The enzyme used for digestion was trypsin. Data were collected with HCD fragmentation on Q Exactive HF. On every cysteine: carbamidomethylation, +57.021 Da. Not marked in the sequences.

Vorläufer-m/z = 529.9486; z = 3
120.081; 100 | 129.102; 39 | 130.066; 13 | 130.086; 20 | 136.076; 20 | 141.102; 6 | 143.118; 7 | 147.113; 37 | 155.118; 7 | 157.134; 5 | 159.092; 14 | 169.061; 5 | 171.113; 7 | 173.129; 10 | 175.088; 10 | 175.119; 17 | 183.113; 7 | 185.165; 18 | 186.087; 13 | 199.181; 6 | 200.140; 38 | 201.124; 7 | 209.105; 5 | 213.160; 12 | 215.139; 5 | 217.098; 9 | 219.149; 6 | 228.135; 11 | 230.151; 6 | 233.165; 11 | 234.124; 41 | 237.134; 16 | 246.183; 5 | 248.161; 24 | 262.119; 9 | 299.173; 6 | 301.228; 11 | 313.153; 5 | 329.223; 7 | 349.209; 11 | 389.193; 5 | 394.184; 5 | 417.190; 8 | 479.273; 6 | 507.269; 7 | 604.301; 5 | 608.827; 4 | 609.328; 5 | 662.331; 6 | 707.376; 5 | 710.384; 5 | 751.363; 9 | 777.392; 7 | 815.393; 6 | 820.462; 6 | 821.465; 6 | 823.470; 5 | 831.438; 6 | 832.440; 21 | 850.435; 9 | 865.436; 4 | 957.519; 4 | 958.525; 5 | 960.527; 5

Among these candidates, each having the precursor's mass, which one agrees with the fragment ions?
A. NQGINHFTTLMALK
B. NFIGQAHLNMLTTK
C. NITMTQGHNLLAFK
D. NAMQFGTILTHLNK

NFIGQAHLNMLTTK, labeled B. b and y ions that find a matching peak: 1 for A, 7 for B, 3 for C and 2 for D.

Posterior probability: 99%
Explained peaks: 120.081 is F immonium; 129.102 is y1-H2O; 130.086 is y1-NH3; 147.113 is y1; 230.151 is y2-H2O; 234.124 is a2; 248.161 is y2; 262.119 is b2; 299.173 is int IGQ; 349.209 is y3; 394.184 is int GQAH; 662.331 is b12-NH3++; 707.376 is y6; 820.462 is y7; 821.465 is y7 13C; 957.519 is y8; 958.525 is y8 13C